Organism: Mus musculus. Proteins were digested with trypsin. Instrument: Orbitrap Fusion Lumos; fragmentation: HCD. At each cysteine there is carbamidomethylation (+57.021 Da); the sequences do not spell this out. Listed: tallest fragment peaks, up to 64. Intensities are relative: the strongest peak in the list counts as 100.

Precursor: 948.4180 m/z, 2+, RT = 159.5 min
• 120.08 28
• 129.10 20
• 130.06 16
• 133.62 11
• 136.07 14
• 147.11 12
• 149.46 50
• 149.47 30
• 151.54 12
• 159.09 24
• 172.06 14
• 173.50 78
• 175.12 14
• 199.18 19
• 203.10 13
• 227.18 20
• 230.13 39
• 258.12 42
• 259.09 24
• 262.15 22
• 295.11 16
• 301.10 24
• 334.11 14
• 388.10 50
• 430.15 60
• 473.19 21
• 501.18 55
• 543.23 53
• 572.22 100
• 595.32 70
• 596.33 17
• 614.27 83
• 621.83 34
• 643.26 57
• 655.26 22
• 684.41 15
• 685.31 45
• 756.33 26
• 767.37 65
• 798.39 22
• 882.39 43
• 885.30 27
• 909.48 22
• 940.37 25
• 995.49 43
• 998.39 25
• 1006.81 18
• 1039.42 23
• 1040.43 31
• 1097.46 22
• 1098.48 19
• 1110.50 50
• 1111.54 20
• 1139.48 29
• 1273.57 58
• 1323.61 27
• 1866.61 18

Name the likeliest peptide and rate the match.
#1 WAFSMYDLDGN(deam)GYISR (confidence 98%)

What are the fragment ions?
mz,ion
175.12,y1
262.15,y2
595.32,y5
767.37,y7
882.39,y8
995.49,y9
1110.50,y10
1273.57,y11
258.12,b2
230.13,a2
120.08,imm. F
136.07,imm. Y
159.09,imm. W